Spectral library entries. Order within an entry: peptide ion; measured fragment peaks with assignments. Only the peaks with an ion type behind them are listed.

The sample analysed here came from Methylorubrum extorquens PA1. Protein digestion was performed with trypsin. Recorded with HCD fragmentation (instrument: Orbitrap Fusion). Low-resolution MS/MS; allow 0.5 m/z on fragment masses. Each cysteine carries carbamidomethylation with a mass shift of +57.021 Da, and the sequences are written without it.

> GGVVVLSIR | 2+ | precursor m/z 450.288
157.15(17%) = y1-H2O
175.11(18%) = y1
214.12(41%) = b3
271.12(7%) = y2-NH3
285.19(20%) = a4 or y5-H2O^2
288.23(9%) = y2
313.22(24%) = b4
375.30(36%) = y3
384.23(13%) = a5 or y7-H2O^2
488.30(92%) = y4
489.38(13%) = y4 13C
587.39(100%) = y5
588.34(27%) = y5 13C
686.53(46%) = y6
687.57(16%) = y6 13C
Assignment confidence: 99%

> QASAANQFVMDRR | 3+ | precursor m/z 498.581
120.19(5%) = imm(F)
166.13(33%) = y2^2
175.11(8%) = y1
182.11(10%) = b2-H2O
270.11(10%) = b3-NH3
313.15(5%) = y2-H2O
331.14(20%) = y2
341.19(7%) = b4-NH3
476.23(14%) = y7^2
492.73(100%) = p-H2O^3
533.36(36%) = y8^2
568.92(79%) = y9^2
604.41(28%) = y10^2
648.00(68%) = y11^2
653.30(6%) = b7-H2O
659.35(5%) = y5-NH3
683.56(11%) = y12^2
1145.48(5%) = b11-H2O
Assignment confidence: 99%